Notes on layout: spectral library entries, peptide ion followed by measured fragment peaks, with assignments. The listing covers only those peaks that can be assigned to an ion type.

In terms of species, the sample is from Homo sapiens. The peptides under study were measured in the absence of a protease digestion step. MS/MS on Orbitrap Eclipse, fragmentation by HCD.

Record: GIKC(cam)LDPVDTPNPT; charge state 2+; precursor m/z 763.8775
Masse 143.116, Int. 41 a2+
Masse 199.107, Int. 99 y2-H2O+
Masse 212.103, Int. 256 int PN
Masse 217.118, Int. 1000 y2+
Masse 389.150, Int. 100 int C(cam)LD
Masse 413.202, Int. 71 int PVDT
Masse 428.214, Int. 193 y4+
Masse 459.242, Int. 86 b4+
Masse 517.246, Int. 102 int KC(cam)LD
Masse 529.257, Int. 83 y5+
Masse 572.325, Int. 69 b5+
Masse 687.348, Int. 295 b6+
Masse 840.408, Int. 127 y8+
Masse 883.458, Int. 69 b8+
Masse 998.515, Int. 134 b9+
Masse 1099.562, Int. 173 b10+
Masse 1293.615, Int. 73 b12-NH3+
Masse 1310.646, Int. 286 b12+
Probability: 99%